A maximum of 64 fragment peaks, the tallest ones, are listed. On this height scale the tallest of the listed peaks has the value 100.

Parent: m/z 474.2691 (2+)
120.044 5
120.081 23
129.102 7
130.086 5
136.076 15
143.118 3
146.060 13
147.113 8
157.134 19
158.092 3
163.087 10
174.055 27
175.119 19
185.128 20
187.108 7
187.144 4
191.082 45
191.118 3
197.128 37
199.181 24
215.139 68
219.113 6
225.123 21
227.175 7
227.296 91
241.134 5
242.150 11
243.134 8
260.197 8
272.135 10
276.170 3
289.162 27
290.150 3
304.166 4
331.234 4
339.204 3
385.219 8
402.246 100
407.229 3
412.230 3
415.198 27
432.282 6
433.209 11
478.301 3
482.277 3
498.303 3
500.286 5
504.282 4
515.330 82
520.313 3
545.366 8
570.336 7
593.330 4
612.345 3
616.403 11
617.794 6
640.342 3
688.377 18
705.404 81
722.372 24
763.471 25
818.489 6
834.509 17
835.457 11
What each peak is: 175.119: y1, 289.162: y2, 402.246: y3, 515.330: y4, 705.404: y5, 818.489: y6, 243.134: b2, 433.209: b3, 158.092: y1-NH3, 272.135: y2-NH3, 385.219: y3-NH3, 498.303: y4-NH3, 688.377: y5-NH3, 225.123: b2-H2O, 415.198: b3-H2O, 215.139: a2, 199.181: internal-IL-CO, 227.175: internal-IL, 276.170: internal-LW[+3.9949]-CO, 304.166: internal-LW[+3.9949]
Candidate: ELW[+3.9949]ILNR
P(correct): 90%
Formula: C43H70N12O12; Calculated monoisotopic mass: 946.5236 Da; Bonds covered: 6 of 6; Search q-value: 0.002; Organism: Homo sapiens; Neutral mass: 946.524 Da; Order taken from the database: none

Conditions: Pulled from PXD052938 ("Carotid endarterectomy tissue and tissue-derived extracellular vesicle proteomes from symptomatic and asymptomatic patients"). Sample: Homo sapiens. Carotid endarterectomy specimens from symptomatic and asymptomatic patients were dissected into the maximally diseased plaque zone and adjacent marginal zones. Extracellular vesicles were isolated from each region and profiled by label-free proteomics alongside a subset of intact tissues. The aim is to see how the plaque vesicle proteome differs by symptom status and tissue region. Digestion: trypsin. Instrument used: Orbitrap Exploris 480. Fragmentation used: HCD.